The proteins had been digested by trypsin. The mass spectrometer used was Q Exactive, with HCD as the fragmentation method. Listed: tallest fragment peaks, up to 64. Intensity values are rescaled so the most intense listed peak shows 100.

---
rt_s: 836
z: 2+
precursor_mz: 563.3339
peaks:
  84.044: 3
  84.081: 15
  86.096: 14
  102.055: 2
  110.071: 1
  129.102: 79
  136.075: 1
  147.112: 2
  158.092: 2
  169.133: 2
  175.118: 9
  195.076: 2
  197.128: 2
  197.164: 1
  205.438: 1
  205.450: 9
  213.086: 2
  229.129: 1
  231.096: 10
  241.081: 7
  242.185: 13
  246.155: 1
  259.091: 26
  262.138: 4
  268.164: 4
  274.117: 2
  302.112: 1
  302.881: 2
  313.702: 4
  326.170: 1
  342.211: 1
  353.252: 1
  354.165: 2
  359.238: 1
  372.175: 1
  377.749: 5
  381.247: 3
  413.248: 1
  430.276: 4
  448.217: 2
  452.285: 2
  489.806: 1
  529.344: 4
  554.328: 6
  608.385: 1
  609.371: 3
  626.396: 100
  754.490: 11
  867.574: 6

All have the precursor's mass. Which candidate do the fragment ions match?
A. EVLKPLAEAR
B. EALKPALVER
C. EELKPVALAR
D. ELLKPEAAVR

C. How many b and y ions match? 2 for A, 1 for B, 12 for C and 1 for D.

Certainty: firm, 99%
Ion assignments:
m/z 84.044: imm E-H2O
m/z 84.081: imm K-NH3
m/z 86.096: imm L/I
m/z 102.055: a1
m/z 158.092: y1-NH3
m/z 169.133: internal PV-CO
m/z 175.118: y1
m/z 197.128: internal PV
m/z 229.129: y2-NH3
m/z 231.096: a2
m/z 241.081: b2-H2O
m/z 242.185: internal LK
m/z 246.155: y2
m/z 259.091: b2
m/z 268.164: internal PVA
m/z 313.702: y6++
m/z 342.211: y3-NH3
m/z 354.165: b3-H2O
m/z 359.238: y3
m/z 372.175: b3
m/z 377.749: y7++
m/z 381.247: internal PVAL
m/z 413.248: y4-NH3
m/z 430.276: y4
m/z 452.285: internal PVALA
m/z 489.806: y9-H2O++
m/z 529.344: y5
m/z 554.328: parent-H2O++
m/z 609.371: y6-NH3
m/z 626.396: y6
m/z 754.490: y7
m/z 867.574: y8